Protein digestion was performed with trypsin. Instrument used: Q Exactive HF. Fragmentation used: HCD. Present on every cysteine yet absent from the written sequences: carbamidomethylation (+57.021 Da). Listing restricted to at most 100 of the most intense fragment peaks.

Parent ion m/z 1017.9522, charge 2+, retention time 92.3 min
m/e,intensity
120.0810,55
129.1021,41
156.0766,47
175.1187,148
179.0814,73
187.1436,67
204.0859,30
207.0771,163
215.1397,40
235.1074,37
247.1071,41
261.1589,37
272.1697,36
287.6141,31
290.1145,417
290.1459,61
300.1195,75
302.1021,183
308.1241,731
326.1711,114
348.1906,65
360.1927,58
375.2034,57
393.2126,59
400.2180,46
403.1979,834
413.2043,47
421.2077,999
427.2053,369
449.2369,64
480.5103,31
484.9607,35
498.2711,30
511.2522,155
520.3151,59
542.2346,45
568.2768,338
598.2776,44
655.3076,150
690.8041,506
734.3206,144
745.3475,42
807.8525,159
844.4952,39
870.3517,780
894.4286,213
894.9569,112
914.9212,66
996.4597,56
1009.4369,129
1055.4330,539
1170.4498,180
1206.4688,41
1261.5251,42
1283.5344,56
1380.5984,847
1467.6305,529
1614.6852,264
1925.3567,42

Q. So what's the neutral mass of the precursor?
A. With 1.00728 as the proton mass, (m/z − 1.00728) × 2 = 2033.890 Da.

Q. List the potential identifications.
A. [Carbamyl]-YTIFSPLDGQPCADHDR
Probability correct: 0.90

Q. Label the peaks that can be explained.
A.
* 421.21 = b3
* 1380.60 = y12
* 403.20 = b3-H2O
* 870.35 = y7
* 308.12 = b2
* 1055.43 = y9
* 1467.63 = y13
* 690.80 = y12++
* 290.11 = b2-H2O
* 427.21 = y3
* 568.28 = b4
* 1614.69 = y14
* 1170.45 = y10
* 207.08 = b1
* 807.85 = y14++
* 511.25 = PLDGQ internal
* 655.31 = b5
* 175.12 = y1
* 734.32 = y13++
* 1009.44 = p-NH3++
* 326.17 = PLD internal
* 179.08 = a1
* 187.14 = TI-CO internal
* 914.92 = y16++
* 348.19 = IFS internal
* 449.24 = TIFS internal
* 290.15 = y2
* 393.21 = a3
* 1283.53 = y11
* 120.08 = imm(F)
* 413.20 = SPLD internal
* 542.23 = y4
* 215.14 = TI internal
* 261.16 = IF internal
* 235.11 = FS internal

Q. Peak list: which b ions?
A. b1, b2, b3, b4 and b5.